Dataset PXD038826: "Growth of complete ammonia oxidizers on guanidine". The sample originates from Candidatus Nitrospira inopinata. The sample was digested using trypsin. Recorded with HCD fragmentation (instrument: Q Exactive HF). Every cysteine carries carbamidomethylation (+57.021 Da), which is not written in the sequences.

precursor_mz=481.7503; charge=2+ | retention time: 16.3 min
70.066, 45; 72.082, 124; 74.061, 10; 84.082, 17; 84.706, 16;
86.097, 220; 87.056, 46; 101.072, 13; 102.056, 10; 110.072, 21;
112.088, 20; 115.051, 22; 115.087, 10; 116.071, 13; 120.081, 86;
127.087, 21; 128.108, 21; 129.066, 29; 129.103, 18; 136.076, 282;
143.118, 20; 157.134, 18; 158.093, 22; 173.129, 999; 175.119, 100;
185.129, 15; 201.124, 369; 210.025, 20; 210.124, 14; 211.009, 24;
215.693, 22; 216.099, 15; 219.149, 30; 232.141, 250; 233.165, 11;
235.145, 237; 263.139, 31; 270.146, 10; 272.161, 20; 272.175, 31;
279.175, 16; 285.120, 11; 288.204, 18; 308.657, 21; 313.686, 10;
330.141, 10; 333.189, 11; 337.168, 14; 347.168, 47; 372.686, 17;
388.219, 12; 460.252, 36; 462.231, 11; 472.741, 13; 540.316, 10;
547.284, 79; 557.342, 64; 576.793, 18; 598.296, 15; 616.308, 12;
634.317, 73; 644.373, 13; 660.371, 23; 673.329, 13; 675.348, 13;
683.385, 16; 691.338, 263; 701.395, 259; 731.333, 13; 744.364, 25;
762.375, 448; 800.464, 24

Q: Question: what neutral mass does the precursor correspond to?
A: Computed: 961.486 Da. Method: (m/z − 1.00728) × 2.

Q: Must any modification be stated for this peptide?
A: Nope.

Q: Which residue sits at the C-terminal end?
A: The residue is arginine (R).

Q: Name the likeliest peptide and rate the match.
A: SLAGSSLDGR
Reliability: 99%

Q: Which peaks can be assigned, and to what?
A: y1 +R (175.12); y2 +G (232.14); y3 +D (347.17); y4 +L (460.25); y5 +S (547.28); y6 +S (634.32); y7 +G (691.34); y8 +A (762.38); b2 +SL (201.12); b3 +A (272.16); y1-NH3 (158.09); y3-NH3 (330.14); y6-H2O (616.31); y6-H2O²⁺ (308.66); y7-H2O (673.33); y7-H2O²⁺ (337.17); y8-H2O (744.36); y8-H2O²⁺ (372.69); a2 (173.13); precursor-H2O²⁺ (472.74); internal-AG-CO (101.07); internal-AG (129.07); internal-LA-CO (157.13); internal-LA (185.13); internal-AGS (216.10); Imm-L/I (86.10); Imm-R-NH3 (112.09)